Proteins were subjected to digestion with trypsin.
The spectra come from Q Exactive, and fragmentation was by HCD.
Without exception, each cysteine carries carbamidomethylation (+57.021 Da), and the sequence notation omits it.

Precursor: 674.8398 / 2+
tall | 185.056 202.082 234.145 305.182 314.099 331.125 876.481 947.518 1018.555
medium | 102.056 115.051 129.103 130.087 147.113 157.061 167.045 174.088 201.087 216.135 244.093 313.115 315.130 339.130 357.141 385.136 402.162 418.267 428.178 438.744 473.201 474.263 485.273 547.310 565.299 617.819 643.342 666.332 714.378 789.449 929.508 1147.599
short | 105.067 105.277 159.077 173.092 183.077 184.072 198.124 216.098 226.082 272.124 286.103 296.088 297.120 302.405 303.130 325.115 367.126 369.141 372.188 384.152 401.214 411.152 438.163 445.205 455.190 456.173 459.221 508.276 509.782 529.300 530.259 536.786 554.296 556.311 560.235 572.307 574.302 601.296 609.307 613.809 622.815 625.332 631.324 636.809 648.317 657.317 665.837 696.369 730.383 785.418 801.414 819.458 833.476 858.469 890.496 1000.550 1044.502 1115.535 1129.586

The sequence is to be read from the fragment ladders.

Neutral mass 1347.665 Da (precursor m/z 674.8398, 2+).

y ions read from the C-terminal end; the starting point is water plus a proton (19.018):
y1 147.113: +128.095 = K
y2 234.145: +87.032 = S
y3 305.182: +71.037 = A
y4 418.267: +113.085 = L/I
y5 547.310: +129.043 = E
y? 789.449: +242.139 = a mass that would fit E + L/I, or K + N
y? 876.481: +87.032 = S
y? 947.518: +71.037 = A
y? 1018.555: +71.037 = A
y? 1147.599: +129.044 = E
Spacing between the final y ion and MH+: 201.07 = a mass that would fit N + S

b series, reading in from the N-terminus, initial value a proton (1.007):
b2 202.082: +201.075 = a mass that would fit N + S
b3 331.125: +129.043 = E
b4 402.162: +71.037 = A
b5 473.201: +71.039 = A
b6 560.235: +87.034 = S
b? 1044.502: +484.267 = an unread stretch
b? 1115.535: +71.033 = A
From the last b ion up to MH+ less water: 215.13 = a mass that would fit K + S

Reading, N- to C-terminus: [201.075]EAAS[242.139]ELASK (unresolved stretches are given as masses). Mass does not tell L from I, so L stands for either.

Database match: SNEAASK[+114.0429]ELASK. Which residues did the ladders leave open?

Gap 201.075 -> SN (201.075)
Gap 242.139 -> K[+114.0429] (242.138)
Calculated mass 1347.663 Da; observed 1347.665 Da.

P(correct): 0.99
Fragment assignments:
102.056	imm. E
129.103	y1-H2O
130.087	y1-NH3
147.113	y1
159.077	int(AS)
173.092	int(EA-CO)
174.088	a2
183.077	int(EA-H2O)
184.072	b2-H2O
185.056	b2-NH3
201.087	int(EA)
202.082	b2
216.098	int(NE-CO)
216.135	y2-H2O
226.082	int(NE-H2O)
234.145	y2
244.093	int(NE)
272.124	int(EAA)
297.120	int(NEA-H2O)
303.130	a3
305.182	y3
313.115	b3-H2O
314.099	b3-NH3
315.130	int(NEA)
331.125	b3
372.188	int(K[+114.0429]E)
384.152	b4-H2O
385.136	b4-NH3
401.214	int(ASK[+114.0429])
402.162	b4
418.267	y4
438.744	y7++
445.205	a5
455.190	b5-H2O
456.173	b5-NH3
459.221	int(SK[+114.0429]E)
473.201	b5
474.263	y8++
485.273	int(K[+114.0429]EL)
509.782	y9++
529.300	y5-H2O
530.259	int(ASK[+114.0429]E)
547.310	y5
556.311	int(K[+114.0429]ELA)
560.235	b6
565.299	y10-H2O++
572.307	int(SK[+114.0429]EL)
574.302	y10++
622.815	y11-NH3++
631.324	y11++
665.837	parent-H2O++
666.332	parent-NH3++
789.449	y6
858.469	y7-H2O
876.481	y7
929.508	y8-H2O
947.518	y8
1000.550	y9-H2O
1018.555	y9
1044.502	b9
1115.535	b10
1129.586	y10-H2O
1147.599	y10